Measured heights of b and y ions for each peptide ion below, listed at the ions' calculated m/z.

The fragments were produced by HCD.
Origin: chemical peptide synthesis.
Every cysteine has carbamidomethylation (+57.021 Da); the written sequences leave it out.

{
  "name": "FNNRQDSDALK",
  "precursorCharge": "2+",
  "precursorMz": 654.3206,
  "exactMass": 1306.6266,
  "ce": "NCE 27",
  "mz": [147.113, 260.197, 331.234, 489.207, 524.726, 533.293, 775.348, 977.407, 1048.444, 1161.528],
  "abundance": [0.857, 0.246, 0.384, 0.095, 0.110, 0.338, 0.490, 0.624, 0.464, 1.000],
  "label": ["y(1)", "y(2)", "y(3)", "b(8)++", "b(9)++", "y(5)", "b(6)", "b(8)", "b(9)", "b(10)"]
}

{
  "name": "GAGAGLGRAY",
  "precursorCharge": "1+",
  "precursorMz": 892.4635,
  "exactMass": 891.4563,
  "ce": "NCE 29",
  "mz": [129.066, 186.087, 253.118, 257.124, 314.146, 409.219, 427.230, 466.241, 484.251, 579.325, 636.346, 640.353, 707.383, 711.390, 764.405, 835.442],
  "abundance": [0.012, 0.064, 0.089, 0.061, 0.250, 0.405, 0.280, 0.293, 0.062, 0.083, 0.109, 1.000, 0.076, 0.419, 0.114, 0.049],
  "label": ["b(2)", "b(3)", "y(2)", "b(4)", "b(5)", "y(3)", "b(6)", "y(4)", "b(7)", "y(5)", "y(6)", "b(8)", "y(7)", "b(9)", "y(8)", "y(9)"]
}

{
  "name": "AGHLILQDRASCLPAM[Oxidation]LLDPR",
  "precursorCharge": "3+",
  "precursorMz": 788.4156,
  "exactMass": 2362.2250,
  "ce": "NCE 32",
  "mz": [129.066, 175.119, 266.125, 272.172, 379.209, 464.750, 492.293, 581.820, 605.377, 661.835, 718.377, 733.436, 758.392, 760.402, 766.904, 802.422, 815.906, 848.462, 875.940, 879.935, 928.492, 936.477, 993.019, 1046.537, 1049.561, 1075.601, 1322.663, 1435.747],
  "abundance": [0.017, 0.068, 0.252, 1.000, 0.152, 0.008, 0.072, 0.005, 0.027, 0.037, 0.025, 0.006, 0.009, 0.008, 0.006, 0.022, 0.005, 0.012, 0.018, 0.018, 0.040, 0.030, 0.042, 0.022, 0.024, 0.006, 0.010, 0.035],
  "label": ["b(2)", "y(1)", "b(3)", "y(2)", "b(4)", "y(8)++", "b(5)", "b(11)++", "b(6)", "b(12)++", "b(13)++", "b(7)", "y(13)++", "y(6)", "b(14)++", "b(15)++", "y(14)++", "b(8)", "b(16)++", "y(15)++", "y(8)", "y(16)++", "y(17)++", "b(19)++", "y(18)++", "b(10)", "b(12)", "b(13)"]
}

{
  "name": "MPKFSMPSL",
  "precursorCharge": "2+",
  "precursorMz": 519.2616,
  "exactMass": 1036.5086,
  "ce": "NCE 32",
  "mz": [132.102, 219.134, 229.101, 316.187, 357.195, 361.672, 447.227, 453.741, 504.264, 591.296, 722.336, 809.423, 906.475],
  "abundance": [0.483, 0.281, 0.070, 1.000, 0.112, 0.037, 0.074, 0.097, 0.105, 0.674, 0.819, 0.134, 0.501],
  "label": ["y(1)", "y(2)", "b(2)", "y(3)", "b(3)", "b(6)++", "y(4)", "y(8)++", "b(4)", "b(5)", "b(6)", "y(7)", "y(8)"]
}

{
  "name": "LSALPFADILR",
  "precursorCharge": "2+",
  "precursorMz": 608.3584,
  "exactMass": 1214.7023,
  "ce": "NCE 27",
  "mz": [175.119, 201.123, 272.160, 288.203, 367.713, 385.245, 401.287, 416.240, 472.782, 482.297, 516.314, 587.351, 629.366, 700.403, 734.420, 815.430, 831.472, 928.514, 944.556, 1015.594, 1041.598, 1102.625],
  "abundance": [0.009, 0.039, 0.323, 0.006, 0.001, 0.096, 0.017, 0.243, 0.050, 0.005, 0.014, 0.027, 0.002, 0.002, 0.040, 0.002, 1.000, 0.001, 0.031, 0.048, 0.001, 0.022],
  "label": ["y(1)", "b(2)", "b(3)", "y(2)", "y(6)++", "b(4)", "y(3)", "y(7)++", "y(8)++", "b(5)", "y(4)", "y(5)", "b(6)", "b(7)", "y(6)", "b(8)", "y(7)", "b(9)", "y(8)", "y(9)", "b(10)", "y(10)"]
}